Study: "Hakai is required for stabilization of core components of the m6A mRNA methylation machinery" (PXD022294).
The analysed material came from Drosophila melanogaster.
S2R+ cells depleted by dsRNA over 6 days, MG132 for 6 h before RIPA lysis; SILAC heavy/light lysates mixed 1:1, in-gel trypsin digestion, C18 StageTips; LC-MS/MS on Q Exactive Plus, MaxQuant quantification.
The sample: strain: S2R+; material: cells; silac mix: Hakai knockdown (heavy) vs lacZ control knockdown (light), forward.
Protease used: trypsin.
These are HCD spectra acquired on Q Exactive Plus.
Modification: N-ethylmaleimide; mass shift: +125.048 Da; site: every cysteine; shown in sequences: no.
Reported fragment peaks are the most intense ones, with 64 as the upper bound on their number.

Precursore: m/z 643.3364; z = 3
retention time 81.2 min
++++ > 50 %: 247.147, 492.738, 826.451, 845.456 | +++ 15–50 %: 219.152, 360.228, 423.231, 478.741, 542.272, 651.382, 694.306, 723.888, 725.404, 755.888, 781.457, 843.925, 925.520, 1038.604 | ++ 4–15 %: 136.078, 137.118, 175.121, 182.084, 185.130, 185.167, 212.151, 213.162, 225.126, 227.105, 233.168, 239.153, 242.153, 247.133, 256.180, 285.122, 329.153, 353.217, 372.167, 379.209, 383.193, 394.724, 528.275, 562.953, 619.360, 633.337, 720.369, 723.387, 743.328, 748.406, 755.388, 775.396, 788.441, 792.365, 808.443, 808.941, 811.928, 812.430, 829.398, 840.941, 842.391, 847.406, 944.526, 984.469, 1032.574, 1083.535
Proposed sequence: IQHFASYHVPEVVM[+15.9949]VR (almost certain)
Modifications: oxidation on M14
Species: Drosophila melanogaster
Precursor neutral mass: 1926.987 Da
Order taken from the database: I1-Q2, F4-Y7, V12-V15
Marked peaks:
  175.121 y1
  619.360 y5
  748.406 y6
  845.456 y7
  423.231 y7²⁺
  944.526 y8
  775.396 y13²⁺
  843.925 y14²⁺
  562.953 y14³⁺
  242.153 b2
  379.209 b3
  847.406 b7
  984.469 b8
  492.738 b8²⁺
  1083.535 b9
  542.272 b9²⁺
  781.457 y7-CH4SO
  811.928 y14-CH4SO²⁺
  225.126 b2-NH3
  829.398 b7-H2O
  136.078 immonium Y
  812.430 y14-CH4SO²⁺ 13C